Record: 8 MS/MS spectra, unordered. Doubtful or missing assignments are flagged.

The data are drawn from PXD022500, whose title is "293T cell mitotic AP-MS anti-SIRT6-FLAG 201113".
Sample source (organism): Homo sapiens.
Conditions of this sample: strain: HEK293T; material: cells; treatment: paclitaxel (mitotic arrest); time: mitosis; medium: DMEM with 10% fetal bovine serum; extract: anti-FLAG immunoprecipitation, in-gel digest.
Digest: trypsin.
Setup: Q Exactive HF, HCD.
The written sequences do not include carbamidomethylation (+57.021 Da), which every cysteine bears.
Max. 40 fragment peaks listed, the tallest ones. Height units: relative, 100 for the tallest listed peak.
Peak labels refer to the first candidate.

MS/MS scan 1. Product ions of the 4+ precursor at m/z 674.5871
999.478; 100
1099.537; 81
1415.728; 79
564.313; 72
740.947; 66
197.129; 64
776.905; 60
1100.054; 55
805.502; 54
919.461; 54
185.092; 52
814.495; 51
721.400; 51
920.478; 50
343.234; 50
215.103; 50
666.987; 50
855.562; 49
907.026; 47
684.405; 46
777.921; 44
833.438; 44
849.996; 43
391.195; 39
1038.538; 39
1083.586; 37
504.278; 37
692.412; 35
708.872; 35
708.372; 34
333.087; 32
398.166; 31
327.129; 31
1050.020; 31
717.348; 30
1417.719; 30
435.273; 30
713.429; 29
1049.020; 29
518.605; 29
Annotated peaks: 435.273 y3 +LFR | 564.313 y4 +E | 692.412 y5 +K | 805.502 y6 +L | 1083.586 y8 +YD | 1415.728 y11 +GQF | 708.372 y11^2+ | 776.905 y12^2+ +H | 833.438 y13^2+ +I | 919.461 y15^2+ +GD | 999.478 y16^2+ +C | 1049.020 y17^2+ +V | 1099.537 y18^2+ +T | 215.103 b2 +VD | 185.092 internal-SP | 197.129 internal-PV | 333.087 internal-CGD | 708.872 y11^2+ M+1
Best candidate: VDSPVTVCGDIHGQFYDLKELFR
Match probability: 0.99
Bonds covered: 13 of 22 | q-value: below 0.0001 | Taxon: Homo sapiens | Measured neutral mass: 2694.319 Da

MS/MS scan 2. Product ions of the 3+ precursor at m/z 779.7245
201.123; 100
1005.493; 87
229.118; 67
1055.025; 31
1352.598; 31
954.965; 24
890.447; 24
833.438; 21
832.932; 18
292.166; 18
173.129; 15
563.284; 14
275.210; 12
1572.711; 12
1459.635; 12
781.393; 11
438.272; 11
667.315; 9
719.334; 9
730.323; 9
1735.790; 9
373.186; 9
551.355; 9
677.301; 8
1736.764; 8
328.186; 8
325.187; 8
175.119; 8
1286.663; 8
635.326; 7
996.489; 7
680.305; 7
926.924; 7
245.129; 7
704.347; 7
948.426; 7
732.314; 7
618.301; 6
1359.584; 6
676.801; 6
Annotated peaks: 275.210 y2 +KK | 438.272 y3 +Y | 551.355 y4 +I | 832.932 y14^2+ | 890.447 y15^2+ +D | 954.965 y16^2+ +E | 1005.493 y17^2+ +T | 1055.025 y18^2+ +V | 229.118 b2 +DL | 328.186 b3 +V | 996.489 y17-18^2+ | 201.123 a2 | 292.166 internal-YK | 833.438 y14^2+ M+1
Best candidate: DLVTEDTGVRNEAQEEIYKK
Match probability: 0.90
Bonds covered: 8 of 19 | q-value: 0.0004 | Taxon: Homo sapiens | Measured neutral mass: 2336.152 Da

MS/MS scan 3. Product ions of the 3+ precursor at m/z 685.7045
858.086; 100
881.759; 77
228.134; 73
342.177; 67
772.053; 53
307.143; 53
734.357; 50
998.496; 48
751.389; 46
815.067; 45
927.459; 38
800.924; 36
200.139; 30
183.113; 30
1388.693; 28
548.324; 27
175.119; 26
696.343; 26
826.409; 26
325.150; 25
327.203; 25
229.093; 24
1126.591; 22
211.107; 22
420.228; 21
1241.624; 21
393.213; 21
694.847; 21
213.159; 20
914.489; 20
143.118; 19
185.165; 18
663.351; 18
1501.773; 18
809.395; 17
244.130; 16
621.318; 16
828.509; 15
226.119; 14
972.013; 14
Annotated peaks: 307.143 y2 +CK | 420.228 y3 +L | 548.324 y4 +K | 663.351 y5 +D | 826.409 y6 +Y | 927.459 y7 +T | 998.496 y8 +A | 1126.591 y9 +K | 1241.624 y10 +D | 621.318 y10^2+ | 1388.693 y11 +F | 694.847 y11^2+ | 1501.773 y12 +L | 751.389 y12^2+ | 800.924 y13^2+ +V | 914.489 y15^2+ +NL | 228.134 b2 +LN | 342.177 b3 +N | 211.107 b2-17 | 325.150 b3-17 | 200.139 a2 | 185.165 internal-LV-28 | 213.159 internal-LV | 229.093 internal-NN | 244.130 internal-DK | 327.203 internal-NLV
Best candidate: LNNLVLFDKATYDKLCK
Match probability: 0.99
Bonds covered: 14 of 16 | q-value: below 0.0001 | Taxon: Homo sapiens | Measured neutral mass: 2054.092 Da

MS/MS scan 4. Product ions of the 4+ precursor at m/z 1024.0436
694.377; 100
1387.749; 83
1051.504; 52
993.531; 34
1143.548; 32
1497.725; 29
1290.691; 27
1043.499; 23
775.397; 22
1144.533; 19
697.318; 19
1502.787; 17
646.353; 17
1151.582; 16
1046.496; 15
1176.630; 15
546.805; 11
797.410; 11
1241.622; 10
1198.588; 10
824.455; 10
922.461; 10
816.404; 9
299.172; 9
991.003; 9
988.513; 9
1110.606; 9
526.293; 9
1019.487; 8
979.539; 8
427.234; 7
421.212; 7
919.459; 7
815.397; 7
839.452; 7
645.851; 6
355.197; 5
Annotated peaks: 993.531 y9 | 1290.691 y12 +PSI | 645.851 y12^2+ | 1387.749 y13 +P | 694.377 y13^2+ | 1502.787 y14 +D | 299.172 b3 +VQA | 427.234 b4 +Q | 526.293 b5 +V | 1110.606 b10 | 1176.630 y11-17 | 979.539 b9-18 | 355.197 internal-PKE | 646.353 internal-PKEPPP | 697.318 internal-PPPEFE
Best candidate: VQAQVIQETIVPKEPPPEFEFIADPPSISAFDLDVVK
Match probability: 0.60
Measured neutral mass: 4092.145 Da

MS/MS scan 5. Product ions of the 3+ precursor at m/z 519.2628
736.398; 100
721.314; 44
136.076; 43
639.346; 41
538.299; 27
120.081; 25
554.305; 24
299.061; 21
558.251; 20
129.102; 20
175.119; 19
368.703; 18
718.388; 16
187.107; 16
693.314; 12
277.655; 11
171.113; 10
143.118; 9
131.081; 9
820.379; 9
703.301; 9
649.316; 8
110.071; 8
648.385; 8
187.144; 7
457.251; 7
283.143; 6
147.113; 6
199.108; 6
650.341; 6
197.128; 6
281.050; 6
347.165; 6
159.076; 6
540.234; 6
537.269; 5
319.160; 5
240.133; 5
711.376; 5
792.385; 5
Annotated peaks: 175.119 y1 +R | 538.299 y4 +SYL | 639.346 y5 +T | 736.398 y6 +P | 368.703 y6^2+ | 558.251 b6 | 721.314 b7 +Y | 820.379 b8 +V | 718.388 y6-18 | 240.133 b2-18 | 703.301 b7-18 | 792.385 a8 | 171.113 internal-PT-28 | 197.128 internal-VP | 199.108 internal-PT | 136.076 Y immonium
Best candidate: KEGGEGYVPTSYLR
Match probability: 0.90
Bonds covered: 6 of 13 | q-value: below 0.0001 | Taxon: Homo sapiens | Measured neutral mass: 1554.767 Da

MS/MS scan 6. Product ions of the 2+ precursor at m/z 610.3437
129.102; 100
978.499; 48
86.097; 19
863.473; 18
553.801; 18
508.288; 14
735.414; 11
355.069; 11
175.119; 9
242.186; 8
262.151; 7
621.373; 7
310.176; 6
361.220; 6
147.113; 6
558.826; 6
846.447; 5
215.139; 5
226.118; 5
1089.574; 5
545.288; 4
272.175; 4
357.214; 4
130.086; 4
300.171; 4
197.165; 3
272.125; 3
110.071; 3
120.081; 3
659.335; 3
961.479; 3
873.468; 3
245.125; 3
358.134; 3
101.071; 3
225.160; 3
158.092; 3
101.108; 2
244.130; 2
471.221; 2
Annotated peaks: 175.119 y1 +R | 262.151 y2 +S | 361.220 y3 +V | 508.288 y4 +F | 621.373 y5 +I | 735.414 y6 +N | 863.473 y7 +Q | 978.499 y8 +D | 553.801 y9^2+ +K | 242.186 b2 +LK | 357.214 b3 +D | 158.092 y1-17 | 245.125 y2-17 | 846.447 y7-17 | 961.479 y8-17 | 1089.574 y9-17 | 545.288 y9-17^2+ | 225.160 b2-17 | 244.130 internal-KD | 358.134 internal-DQN | 471.221 internal-DQNI | 86.097 L/I immonium | 101.071 Q immonium | 101.108 K immonium | 120.081 F immonium
Best candidate: LKDQNIFVSR
Match probability: 0.99
Bonds covered: 9 of 9 | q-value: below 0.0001 | Taxon: Homo sapiens | Measured neutral mass: 1218.673 Da

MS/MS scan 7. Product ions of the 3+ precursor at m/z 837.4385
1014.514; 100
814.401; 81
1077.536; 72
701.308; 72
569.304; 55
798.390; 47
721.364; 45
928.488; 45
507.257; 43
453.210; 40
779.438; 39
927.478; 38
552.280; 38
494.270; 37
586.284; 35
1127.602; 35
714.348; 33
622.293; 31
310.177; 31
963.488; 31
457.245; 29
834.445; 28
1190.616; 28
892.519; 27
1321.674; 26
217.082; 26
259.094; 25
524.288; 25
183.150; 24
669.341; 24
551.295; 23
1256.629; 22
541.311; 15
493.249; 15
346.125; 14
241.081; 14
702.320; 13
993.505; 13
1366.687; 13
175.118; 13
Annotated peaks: 175.118 y1 +R | 493.249 y4 +NFG | 622.293 y5 +E | 721.364 y6 +V | 834.445 y7 +L | 963.488 y8 +E | 1077.536 y9 +N | 1190.616 y10 +I | 494.270 b5 | 993.505 b10
Best candidate: LHAATPPTFGVDLINELVENFGR
Match probability: 0.90
Bonds covered: 10 of 22 | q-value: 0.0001 | Taxon: Homo sapiens | Measured neutral mass: 2509.294 Da

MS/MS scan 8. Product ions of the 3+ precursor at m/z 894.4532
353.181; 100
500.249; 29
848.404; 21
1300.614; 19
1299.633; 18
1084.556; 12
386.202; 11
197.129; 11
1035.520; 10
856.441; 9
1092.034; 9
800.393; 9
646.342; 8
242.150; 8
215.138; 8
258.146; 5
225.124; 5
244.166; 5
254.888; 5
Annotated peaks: 646.342 y5 | 848.404 y7 +SD | 1299.633 y11 | 225.124 b2 +[-17.0265]-QL | 353.181 b3 +Q | 500.249 b4 +F | 1084.556 b9 | 258.146 y2-17 | 386.202 y3-18 | 197.129 a2 | 242.150 internal-LQ
Best candidate: [-17.0265]-QLQFLETQLAQVSQHVSDLEEQK
Match probability: 0.90
Bonds covered: 7 of 22 | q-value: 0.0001 | Taxon: Homo sapiens | Measured neutral mass: 2680.338 Da